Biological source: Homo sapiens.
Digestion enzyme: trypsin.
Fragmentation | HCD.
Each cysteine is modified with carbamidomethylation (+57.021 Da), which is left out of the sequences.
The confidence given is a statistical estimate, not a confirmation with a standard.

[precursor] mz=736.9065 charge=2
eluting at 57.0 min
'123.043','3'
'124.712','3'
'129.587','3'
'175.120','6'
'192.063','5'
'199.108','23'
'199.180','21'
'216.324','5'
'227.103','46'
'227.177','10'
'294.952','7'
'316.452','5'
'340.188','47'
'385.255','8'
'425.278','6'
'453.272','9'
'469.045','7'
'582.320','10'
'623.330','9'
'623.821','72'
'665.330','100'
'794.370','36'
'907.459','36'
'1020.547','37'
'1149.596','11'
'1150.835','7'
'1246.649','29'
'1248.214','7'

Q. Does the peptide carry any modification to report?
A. Modified: yes (deamidation on Q7).

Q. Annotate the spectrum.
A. {"175.120": "y(1) +R", "665.330": "y(5)", "794.370": "y(6) +Q[Deamidated]", "907.459": "y(7) +L", "1020.547": "y(8) +L", "1149.596": "y(9) +E", "1246.649": "y(10) +P", "623.821": "y(10)(2+)", "227.177": "b(2) +LL", "453.272": "b(4) +PE", "199.180": "a(2)", "425.278": "a(4)", "199.108": "internal PE-28", "227.103": "internal PE", "340.188": "internal LPE", "582.320": "internal PELLQ[Deamidated]"}

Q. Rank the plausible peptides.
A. LLPELLQ[Deamidated]PYTER (confidence 99%)